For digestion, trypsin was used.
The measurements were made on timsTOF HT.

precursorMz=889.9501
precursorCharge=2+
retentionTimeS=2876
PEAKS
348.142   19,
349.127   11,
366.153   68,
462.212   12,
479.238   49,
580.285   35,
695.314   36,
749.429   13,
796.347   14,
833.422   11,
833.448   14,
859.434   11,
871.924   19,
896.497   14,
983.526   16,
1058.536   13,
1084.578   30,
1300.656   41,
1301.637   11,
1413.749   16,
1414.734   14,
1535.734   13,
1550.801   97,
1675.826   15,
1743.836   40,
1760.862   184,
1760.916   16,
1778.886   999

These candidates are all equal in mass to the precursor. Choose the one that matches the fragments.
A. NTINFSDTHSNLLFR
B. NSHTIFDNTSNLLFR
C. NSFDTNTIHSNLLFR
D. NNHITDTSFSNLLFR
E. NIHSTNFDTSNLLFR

Option D.

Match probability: 99%
Annotated peaks: 348.14 is b3-H2O, 349.13 is b3-NH3, 366.15 is b3, 462.21 is b4-NH3, 479.24 is b4, 580.29 is b5, 695.31 is b6, 749.43 is y6, 796.35 is b7, 896.50 is y7, 983.53 is y8, 1084.58 is y9, 1300.66 is y11, 1413.75 is y12, 1550.80 is y13, 1778.89 is p